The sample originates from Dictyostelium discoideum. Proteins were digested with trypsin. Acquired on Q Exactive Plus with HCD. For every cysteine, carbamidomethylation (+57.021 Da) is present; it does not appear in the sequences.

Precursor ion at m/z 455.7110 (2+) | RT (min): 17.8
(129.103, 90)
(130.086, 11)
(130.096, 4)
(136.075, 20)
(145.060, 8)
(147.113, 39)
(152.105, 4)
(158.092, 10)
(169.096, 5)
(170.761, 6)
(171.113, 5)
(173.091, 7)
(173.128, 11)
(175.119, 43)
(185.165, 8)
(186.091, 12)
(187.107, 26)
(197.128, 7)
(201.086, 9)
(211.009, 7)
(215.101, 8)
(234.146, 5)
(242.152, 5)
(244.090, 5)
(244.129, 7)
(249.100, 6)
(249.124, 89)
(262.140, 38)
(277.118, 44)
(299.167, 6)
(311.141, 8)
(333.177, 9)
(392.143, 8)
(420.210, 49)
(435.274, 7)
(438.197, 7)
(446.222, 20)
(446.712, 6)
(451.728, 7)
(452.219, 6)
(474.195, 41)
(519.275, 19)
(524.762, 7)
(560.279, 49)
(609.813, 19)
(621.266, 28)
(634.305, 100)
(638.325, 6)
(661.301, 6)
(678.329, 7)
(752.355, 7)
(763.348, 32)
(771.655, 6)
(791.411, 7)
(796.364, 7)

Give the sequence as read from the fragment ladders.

The precursor sits at m/z 455.7110 with charge 2+, so the neutral mass is 909.407 Da.

y ladder from the C-terminus, baseline water + proton = 19.018:
y1 147.113: +128.095 = K
y2 262.140: +115.027 = D
y3 333.177: +71.037 = A
y4 420.210: +87.033 = S
y5 519.275: +99.065 = V
y6 634.305: +115.030 = D
y7 763.348: +129.043 = E
From the final y ion to the full peptide (MH+): 147.07 = F

b fragments, read from the N-terminus, starting with one proton (1.007):
b2 277.118: +276.111 = a mass that would fit E + F
b3 392.143: +115.025 = D

The spectrum matches FEDVSADK, whose calculated mass is 909.408 Da.

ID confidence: 99%
Marked peaks:
147.113,y1
262.140,y2
333.177,y3
420.210,y4
519.275,y5
634.305,y6
763.348,y7
277.118,b2
392.143,b3
129.103,y1-18
130.086,y1-17
244.129,y2-18
249.124,a2
169.096,VS-18 internal
187.107,VS internal
215.101,DV internal